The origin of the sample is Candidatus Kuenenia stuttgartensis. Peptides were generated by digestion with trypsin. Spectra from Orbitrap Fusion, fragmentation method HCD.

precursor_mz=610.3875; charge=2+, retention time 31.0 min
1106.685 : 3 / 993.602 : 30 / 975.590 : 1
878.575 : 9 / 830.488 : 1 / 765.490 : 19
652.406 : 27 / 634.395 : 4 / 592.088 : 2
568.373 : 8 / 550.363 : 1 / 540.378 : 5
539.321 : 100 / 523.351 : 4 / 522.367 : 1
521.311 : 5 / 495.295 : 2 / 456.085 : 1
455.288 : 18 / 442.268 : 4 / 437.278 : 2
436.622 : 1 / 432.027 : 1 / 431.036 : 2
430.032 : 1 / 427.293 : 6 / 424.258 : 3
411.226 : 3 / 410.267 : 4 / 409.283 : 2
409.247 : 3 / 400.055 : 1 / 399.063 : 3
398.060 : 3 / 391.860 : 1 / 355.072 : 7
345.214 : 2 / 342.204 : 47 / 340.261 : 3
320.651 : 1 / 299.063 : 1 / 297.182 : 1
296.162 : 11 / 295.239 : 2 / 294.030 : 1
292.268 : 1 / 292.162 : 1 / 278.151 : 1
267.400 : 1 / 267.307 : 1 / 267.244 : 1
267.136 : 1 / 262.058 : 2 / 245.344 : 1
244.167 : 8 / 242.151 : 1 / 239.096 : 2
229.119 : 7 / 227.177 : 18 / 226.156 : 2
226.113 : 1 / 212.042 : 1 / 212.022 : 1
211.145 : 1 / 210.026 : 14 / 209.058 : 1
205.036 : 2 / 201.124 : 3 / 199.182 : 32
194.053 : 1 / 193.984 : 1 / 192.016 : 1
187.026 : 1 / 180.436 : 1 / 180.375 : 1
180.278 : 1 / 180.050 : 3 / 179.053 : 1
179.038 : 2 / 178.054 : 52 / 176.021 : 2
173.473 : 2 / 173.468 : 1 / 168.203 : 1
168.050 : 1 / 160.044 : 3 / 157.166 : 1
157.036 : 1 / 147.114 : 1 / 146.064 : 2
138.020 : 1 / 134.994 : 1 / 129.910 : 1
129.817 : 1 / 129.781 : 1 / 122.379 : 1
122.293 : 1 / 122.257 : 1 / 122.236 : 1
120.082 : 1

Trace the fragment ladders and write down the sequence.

The uncharged mass of the precursor at m/z 610.3875 (2+) is 1218.760 Da.

y series read C-terminus first; origin at water plus a proton (19.018):
y1 147.114: +128.096 = K
y2 244.167: +97.053 = P
y3 345.214: +101.047 = T
y4 442.268: +97.054 = P
y5 539.321: +97.053 = P
y6 652.406: +113.085 = L/I
y7 765.490: +113.084 = L/I
y8 878.575: +113.085 = L/I
y9 993.602: +115.027 = D
y10 1106.685: +113.083 = L/I
Mass difference, last y ion to MH+: 113.08 = L/I

b ions in order from the N-terminus, measured from a proton (1.007):
b2 227.177: +226.170 = a mass that would fit L/I + L/I
b3 342.204: +115.027 = D
b4 455.288: +113.084 = L/I
b5 568.373: +113.085 = L/I

Peptide matched to the spectrum: LLDLLLPPTPK, computed mass 1218.759 Da. Caveat: nothing in these steps tells L from I.

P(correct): 99%
Labelled peaks: y1+ (147.11), a2+ (199.18), int(LD-CO) (201.12), int(LP) (211.15), y2-H2O+ (226.16), b2+ (227.18), int(LD) (229.12), y2+ (244.17), int(PPT-H2O) (278.15), int(PPT) (296.16), int(LLL) (340.26), b3+ (342.20), y3+ (345.21), int(LPPT) (409.25), y4-H2O+ (424.26), a4+ (427.29), b4-H2O+ (437.28), y4+ (442.27), b4+ (455.29), y5-H2O+ (521.31), y5+ (539.32), a5+ (540.38), b5-H2O+ (550.36), b5+ (568.37), y6-H2O+ (634.40), y6+ (652.41), y7+ (765.49), y8+ (878.58), y9-H2O+ (975.59), y9+ (993.60), y10+ (1106.69)